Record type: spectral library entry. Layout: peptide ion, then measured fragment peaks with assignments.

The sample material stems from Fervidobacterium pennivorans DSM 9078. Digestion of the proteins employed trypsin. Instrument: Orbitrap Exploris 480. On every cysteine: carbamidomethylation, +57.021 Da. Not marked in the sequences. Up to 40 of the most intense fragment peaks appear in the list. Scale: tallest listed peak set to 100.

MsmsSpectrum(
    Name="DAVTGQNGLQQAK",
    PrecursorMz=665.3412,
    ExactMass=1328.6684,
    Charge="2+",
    data={129.10: (19.8, "y1-H2O"), 130.09: (7.1, "y1-NH3"), 147.09: 14.3, 147.11: (18.5, "y1"), 159.08: (44.7, "a2"), 173.13: 10.1, 175.12: 10.9, 187.07: (100.0, "b2"), 201.12: (23.0, "y2-NH3"), 218.15: (17.5, "y2"), 226.55: 12.2, 241.12: 10.4, 258.15: (8.4, "a3"), 286.14: (35.2, "b3"), 287.14: (10.7, "int(TGQ)"), 328.20: (7.4, "y3-H2O"), 329.18: (11.2, "y3-NH3"), 346.21: (18.0, "y3"), 369.18: (6.3, "b4-H2O"), 387.19: (17.3, "b4"), 456.26: (7.0, "y4-H2O"), 457.24: (15.2, "y4-NH3"), 474.27: (21.3, "y4"), 514.26: (6.4, "y10-NH3 2+"), 587.36: (7.7, "y5"), 644.37: (30.6, "y6"), 648.34: 6.2, 656.35: 12.8, 656.85: 15.7, 741.39: (8.1, "y7-NH3"), 758.42: (46.3, "y7"), 869.45: (13.4, "y8-NH3"), 886.47: (11.8, "y8"), 898.45: 6.3, 912.44: 11.0, 926.47: (13.4, "y9-NH3"), 943.50: (74.9, "y9"), 1026.54: (6.1, "y10-H2O"), 1027.52: (20.5, "y10-NH3"), 1044.54: (91.1, "y10")}
)
Confidence: 99%

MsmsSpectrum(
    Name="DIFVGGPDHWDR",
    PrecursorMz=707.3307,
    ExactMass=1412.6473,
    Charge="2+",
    data={120.08: (73.1, "Imm-F"), 129.10: 3.1, 141.10: 2.1, 173.09: 2.8, 175.12: (17.0, "y1"), 201.09: 2.2, 201.12: (60.4, "a2"), 219.15: (19.7, "int(FV-CO)"), 226.55: 2.9, 229.12: (55.4, "b2"), 229.15: 5.8, 247.14: (5.1, "int(FV)"), 290.15: (3.9, "y2"), 304.17: (2.1, "int(FVG)"), 331.17: 7.8, 376.19: (26.0, "b3"), 413.18: (4.3, "y6 2+"), 441.70: (8.0, "y7 2+"), 464.19: 2.3, 470.21: (18.8, "y8 2+"), 476.22: (6.9, "y3"), 519.74: (13.0, "y9 2+"), 593.27: (11.2, "y10 2+"), 613.28: (30.2, "y4"), 728.31: (2.4, "y5"), 744.43: 3.3, 765.29: 5.5, 825.36: (13.0, "y6"), 855.46: 2.4, 864.37: (3.4, "y7-H2O"), 872.48: 4.1, 882.38: (18.3, "y7"), 921.40: (3.7, "y8-H2O"), 922.38: (6.1, "y8-NH3"), 938.44: (4.2, "b9"), 939.41: (100.0, "y8"), 1011.43: 2.2, 1038.47: (34.5, "y9"), 1120.54: 4.1, 1185.54: (18.7, "y10")}
)
Confidence: 99%

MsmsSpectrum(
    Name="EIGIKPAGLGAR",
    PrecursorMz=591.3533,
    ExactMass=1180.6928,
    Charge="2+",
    data={120.08: 3.9, 129.10: 69.7, 136.08: 25.2, 143.12: 10.5, 173.13: 4.9, 175.12: (7.4, "y1"), 183.15: 9.3, 197.13: 6.6, 211.14: 7.5, 215.14: (28.6, "a2"), 216.14: 5.2, 217.14: 6.3, 225.12: (9.3, "b2-H2O"), 243.13: (7.4, "b2"), 245.11: 3.3, 245.13: 3.1, 254.15: 4.3, 282.14: (9.1, "b3-H2O"), 300.16: (20.9, "b3"), 310.21: 3.6, 349.18: 3.3, 367.23: 7.1, 374.17: 5.0, 385.24: (14.4, "y8 2+"), 470.29: (6.7, "y10 2+"), 526.83: (5.6, "y11 2+"), 532.28: 6.5, 544.32: (3.8, "y6"), 582.35: (13.0, "precursor-H2O 2+"), 624.35: (3.1, "y7-NH3"), 631.35: 7.8, 641.37: (100.0, "y7"), 697.36: 14.6, 730.42: 12.1, 769.47: (32.5, "y8"), 882.55: (3.5, "y9"), 919.51: 6.7, 939.58: (22.4, "y10"), 940.57: 17.4, 1009.44: 9.5}
)
Confidence: 99%

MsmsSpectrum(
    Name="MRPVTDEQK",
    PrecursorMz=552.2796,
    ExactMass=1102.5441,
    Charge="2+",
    data={120.08: 9.7, 129.07: 8.4, 129.10: (100.0, "y1-H2O"), 130.09: (39.3, "y1-NH3"), 136.08: 6.2, 143.12: 10.5, 147.11: (55.5, "y1"), 175.12: 16.5, 216.10: 7.7, 239.15: 6.1, 240.13: 17.9, 257.16: (20.2, "y2-H2O"), 258.11: (7.2, "int(EQ)"), 258.14: (40.2, "y2-NH3"), 271.12: (52.4, "b2-NH3"), 275.17: (15.7, "y2"), 288.15: (34.3, "b2"), 369.18: 11.4, 386.20: (18.5, "y3-H2O"), 404.21: (7.4, "y3"), 413.20: (8.2, "int(PVTD)"), 451.24: 20.4, 484.27: (13.5, "b4"), 543.77: (24.3, "precursor-NH3 2+"), 585.32: (9.7, "b5"), 620.29: (6.7, "y5"), 647.38: 10.0, 675.38: 11.1, 700.34: (98.2, "b6"), 718.42: 12.2, 801.39: (25.1, "a7"), 804.42: 6.8, 816.41: (27.5, "y7"), 829.39: (82.3, "b7"), 846.41: 11.6, 901.48: 8.6, 929.45: (20.8, "a8"), 933.52: 7.4, 957.45: (36.8, "b8"), 975.47: 9.4}
)
Confidence: 99%